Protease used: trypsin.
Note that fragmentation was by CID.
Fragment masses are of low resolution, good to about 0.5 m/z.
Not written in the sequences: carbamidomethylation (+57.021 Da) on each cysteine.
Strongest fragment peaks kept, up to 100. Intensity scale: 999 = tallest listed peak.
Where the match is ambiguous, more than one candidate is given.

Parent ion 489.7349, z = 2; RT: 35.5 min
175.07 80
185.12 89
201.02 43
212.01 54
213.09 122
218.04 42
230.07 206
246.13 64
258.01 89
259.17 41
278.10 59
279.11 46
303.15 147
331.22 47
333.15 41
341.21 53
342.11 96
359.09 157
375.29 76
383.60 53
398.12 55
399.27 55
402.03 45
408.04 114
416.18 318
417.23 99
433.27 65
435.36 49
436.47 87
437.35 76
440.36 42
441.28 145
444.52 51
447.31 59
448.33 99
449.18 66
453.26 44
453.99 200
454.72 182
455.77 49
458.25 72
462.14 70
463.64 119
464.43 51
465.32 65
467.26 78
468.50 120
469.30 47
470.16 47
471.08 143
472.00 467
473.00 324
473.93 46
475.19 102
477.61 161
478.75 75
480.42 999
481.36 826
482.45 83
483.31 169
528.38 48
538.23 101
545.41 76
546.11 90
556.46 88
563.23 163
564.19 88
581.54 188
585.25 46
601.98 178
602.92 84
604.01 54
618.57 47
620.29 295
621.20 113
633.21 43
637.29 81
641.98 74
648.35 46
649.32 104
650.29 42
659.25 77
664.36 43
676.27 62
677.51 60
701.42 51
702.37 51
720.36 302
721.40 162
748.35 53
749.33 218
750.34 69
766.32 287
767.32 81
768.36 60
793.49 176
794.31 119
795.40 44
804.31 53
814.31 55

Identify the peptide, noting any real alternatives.
DNEGFLQR
Estimated confidence: firm
Other contenders: nothing close

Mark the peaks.
ion	m/z
y(1)	175.07
b(2)-H2O	212.01
b(2)-NH3	213.09
b(2)	230.07
y(2)	303.15
b(3)-NH3	342.11
b(3)	359.09
b(4)-H2O	398.12
y(3) or b(4)	416.18
precursor-H2O++	480.42
b(5) or y(4)	563.23
y(5)	620.29
y(5) isotope	621.20
b(6)-NH3	659.25
b(6)	676.27
y(6)	749.33
y(6) isotope	750.34
b(7)	804.31